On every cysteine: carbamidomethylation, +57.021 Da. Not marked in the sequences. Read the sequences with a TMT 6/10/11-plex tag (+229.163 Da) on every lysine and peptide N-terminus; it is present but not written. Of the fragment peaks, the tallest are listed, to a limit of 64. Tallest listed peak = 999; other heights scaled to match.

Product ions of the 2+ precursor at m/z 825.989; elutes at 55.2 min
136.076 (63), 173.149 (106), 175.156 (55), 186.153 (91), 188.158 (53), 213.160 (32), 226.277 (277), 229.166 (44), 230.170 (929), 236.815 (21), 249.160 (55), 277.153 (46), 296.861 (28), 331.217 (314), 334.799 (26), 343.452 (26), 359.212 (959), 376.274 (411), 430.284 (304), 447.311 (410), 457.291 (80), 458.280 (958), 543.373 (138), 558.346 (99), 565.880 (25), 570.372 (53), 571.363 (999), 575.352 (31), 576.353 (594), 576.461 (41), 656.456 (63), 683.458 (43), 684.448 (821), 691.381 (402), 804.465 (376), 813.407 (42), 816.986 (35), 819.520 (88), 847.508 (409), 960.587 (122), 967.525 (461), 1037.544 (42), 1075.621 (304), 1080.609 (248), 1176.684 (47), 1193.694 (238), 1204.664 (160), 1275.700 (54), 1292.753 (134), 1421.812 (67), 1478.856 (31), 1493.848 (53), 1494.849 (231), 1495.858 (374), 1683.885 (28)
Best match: EVLLSLFDEK (high, 95%)
Bonds covered: 5 of 9
Source protein: Tryptophan 2,3-dioxygenase (TDO2, P48775)
Fragment assignments:
mz,ion
213.160,int(VL)
230.170,intact tag
331.217,a1
359.212,b1
376.274,y1
430.284,a2
458.280,b2
543.373,a3
571.363,b3
656.456,a4
684.448,b4
816.986,p-H2O^2
967.525,y6
1080.609,y7
1193.694,y8
1275.700,b9
1292.753,y9

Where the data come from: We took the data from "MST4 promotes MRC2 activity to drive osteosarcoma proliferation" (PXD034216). Source species: Homo sapiens. Proteolysis was carried out with trypsin. Fragmentation was carried out by HCD, with Orbitrap Fusion as the instrument.